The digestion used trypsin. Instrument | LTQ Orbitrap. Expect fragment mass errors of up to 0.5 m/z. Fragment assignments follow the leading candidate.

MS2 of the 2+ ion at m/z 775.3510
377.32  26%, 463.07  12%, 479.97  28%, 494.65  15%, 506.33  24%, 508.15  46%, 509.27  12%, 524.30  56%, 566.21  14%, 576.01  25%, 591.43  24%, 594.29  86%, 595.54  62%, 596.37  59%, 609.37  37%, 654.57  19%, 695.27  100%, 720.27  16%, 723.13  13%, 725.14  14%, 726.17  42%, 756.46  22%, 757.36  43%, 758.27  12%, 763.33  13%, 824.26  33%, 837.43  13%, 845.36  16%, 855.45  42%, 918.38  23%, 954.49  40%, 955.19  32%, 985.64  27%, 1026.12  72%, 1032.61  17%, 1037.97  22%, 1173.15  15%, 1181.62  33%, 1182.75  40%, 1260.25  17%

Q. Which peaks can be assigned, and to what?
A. 377.32 [y3]; 524.30 [y4]; 595.54 [y5]; 726.17 [y6]; 855.45 [y7]; 954.49 [y8]; 1181.62 [y10]; 591.43 [y10++]; 720.27 [y12++]; 695.27 [b6]; 824.26 [b7]; 506.33 [y4-H2O]; 837.43 [y7-H2O]

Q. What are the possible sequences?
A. [Gln->pyro-Glu]-QQENLVEMAFSDR
Confidence: high

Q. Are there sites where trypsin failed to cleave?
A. Zero missed sites.

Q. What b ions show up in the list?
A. b6 and b7.